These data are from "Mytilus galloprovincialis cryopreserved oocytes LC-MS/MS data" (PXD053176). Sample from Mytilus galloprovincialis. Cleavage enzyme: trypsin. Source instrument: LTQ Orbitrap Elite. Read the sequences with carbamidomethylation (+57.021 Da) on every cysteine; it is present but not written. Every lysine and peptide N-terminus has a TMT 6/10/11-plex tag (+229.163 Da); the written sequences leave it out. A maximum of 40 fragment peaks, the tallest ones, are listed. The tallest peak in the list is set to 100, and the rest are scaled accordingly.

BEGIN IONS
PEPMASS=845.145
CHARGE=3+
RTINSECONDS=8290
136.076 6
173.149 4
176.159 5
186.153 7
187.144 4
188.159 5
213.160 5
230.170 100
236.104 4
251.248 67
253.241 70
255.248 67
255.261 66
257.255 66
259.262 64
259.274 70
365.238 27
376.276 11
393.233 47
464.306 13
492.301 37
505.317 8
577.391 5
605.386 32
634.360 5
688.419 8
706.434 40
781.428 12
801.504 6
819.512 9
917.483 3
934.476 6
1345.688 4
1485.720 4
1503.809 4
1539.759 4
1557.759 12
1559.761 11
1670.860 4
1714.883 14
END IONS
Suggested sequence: YVLTLPDSNYKFEEK - 0.99
Chemical formula: C110[13C]12H188N21[15N]3O33
Calculated mass: 2532.4084 Da
Matched intensity: 40%
Bond coverage: 9 of 14
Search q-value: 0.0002
From protein: Spastic paraplegia 7 (MGAL_10B017210, A0A8B6HIH4)
Organism: Mytilus galloprovincialis
Measured neutral mass: 2532.413 Da
Annotated peaks:
  136.08 Y immonium
  230.17 whole tag
  365.24 a1
  376.28 y1
  393.23 b1
  464.31 a2
  492.30 b2
  505.32 y2
  577.39 a3
  605.39 b3
  634.36 y3
  688.42 b4-H2O
  706.43 b4
  781.43 y4
  801.50 b5-H2O
  819.51 b5
  934.48 PDSNYK internal